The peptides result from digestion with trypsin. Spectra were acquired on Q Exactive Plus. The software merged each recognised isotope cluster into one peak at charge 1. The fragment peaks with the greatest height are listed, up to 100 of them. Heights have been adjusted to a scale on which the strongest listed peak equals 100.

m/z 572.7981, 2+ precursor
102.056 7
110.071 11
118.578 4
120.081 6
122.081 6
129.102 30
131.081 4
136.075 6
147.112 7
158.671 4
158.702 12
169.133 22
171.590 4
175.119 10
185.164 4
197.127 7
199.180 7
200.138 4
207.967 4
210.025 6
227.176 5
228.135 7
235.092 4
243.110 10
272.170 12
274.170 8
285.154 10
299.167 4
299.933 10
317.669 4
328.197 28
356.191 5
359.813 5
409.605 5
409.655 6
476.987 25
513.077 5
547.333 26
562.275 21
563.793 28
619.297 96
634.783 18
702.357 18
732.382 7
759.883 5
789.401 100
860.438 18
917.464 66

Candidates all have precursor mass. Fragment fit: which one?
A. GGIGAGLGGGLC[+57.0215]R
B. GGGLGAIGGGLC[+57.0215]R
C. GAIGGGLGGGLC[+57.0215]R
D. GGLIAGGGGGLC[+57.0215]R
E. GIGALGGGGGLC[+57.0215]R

A: GGIGAGLGGGLC[+57.0215]R.

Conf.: very high
Peak identities: y1 at 175.119 | a3 at 200.138 | b3 at 228.135 | b4 at 285.154 | a5 at 328.197 | b5 at 356.191 | y5 at 562.275 | p-H2O++ at 563.793 | y6 at 619.297 | y7 at 732.382 | y8 at 789.401 | y9 at 860.438 | y10 at 917.464